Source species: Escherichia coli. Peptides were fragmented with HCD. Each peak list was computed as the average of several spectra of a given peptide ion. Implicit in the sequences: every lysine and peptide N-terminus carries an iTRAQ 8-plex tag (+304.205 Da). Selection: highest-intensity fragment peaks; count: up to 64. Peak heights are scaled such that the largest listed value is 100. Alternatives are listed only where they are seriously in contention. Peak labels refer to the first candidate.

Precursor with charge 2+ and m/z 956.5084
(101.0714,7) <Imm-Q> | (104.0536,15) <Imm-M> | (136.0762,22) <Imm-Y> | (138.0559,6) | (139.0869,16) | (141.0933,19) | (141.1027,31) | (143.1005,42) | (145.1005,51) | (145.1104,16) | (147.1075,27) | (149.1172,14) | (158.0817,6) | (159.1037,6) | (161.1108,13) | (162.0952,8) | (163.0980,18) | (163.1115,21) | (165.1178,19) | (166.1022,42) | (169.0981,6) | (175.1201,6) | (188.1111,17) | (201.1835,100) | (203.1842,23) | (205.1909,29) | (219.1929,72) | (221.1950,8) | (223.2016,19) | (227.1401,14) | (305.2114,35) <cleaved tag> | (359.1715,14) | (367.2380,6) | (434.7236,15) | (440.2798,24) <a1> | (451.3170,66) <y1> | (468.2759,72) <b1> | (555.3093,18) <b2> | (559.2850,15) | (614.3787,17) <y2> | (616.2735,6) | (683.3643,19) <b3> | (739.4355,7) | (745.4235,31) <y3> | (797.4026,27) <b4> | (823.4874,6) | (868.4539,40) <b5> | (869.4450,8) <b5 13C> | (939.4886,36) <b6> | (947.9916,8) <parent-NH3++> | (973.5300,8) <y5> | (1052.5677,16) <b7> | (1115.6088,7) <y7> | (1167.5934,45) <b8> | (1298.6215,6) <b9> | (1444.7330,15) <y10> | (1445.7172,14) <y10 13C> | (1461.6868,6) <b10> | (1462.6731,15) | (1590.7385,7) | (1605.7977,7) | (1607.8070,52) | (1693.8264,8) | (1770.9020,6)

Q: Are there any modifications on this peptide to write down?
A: Nope.

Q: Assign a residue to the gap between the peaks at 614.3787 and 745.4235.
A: The match is methionine (M): gap 131.0448, residue mass 131.0405.

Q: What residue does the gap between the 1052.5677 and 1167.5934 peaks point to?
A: A gap of 115.0257 fits aspartate (D), residue mass 115.0269.

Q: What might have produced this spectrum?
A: YSQNAALDMYK, probability 99%

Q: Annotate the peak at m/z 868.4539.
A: The ion observed at m/z 868.4539 is b5. It represents the first 5 residues (YSQNA), charge 1+.

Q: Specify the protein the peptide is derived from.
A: Fumarate hydratase class I, anaerobic (fumB, P14407), residues 146 to 156.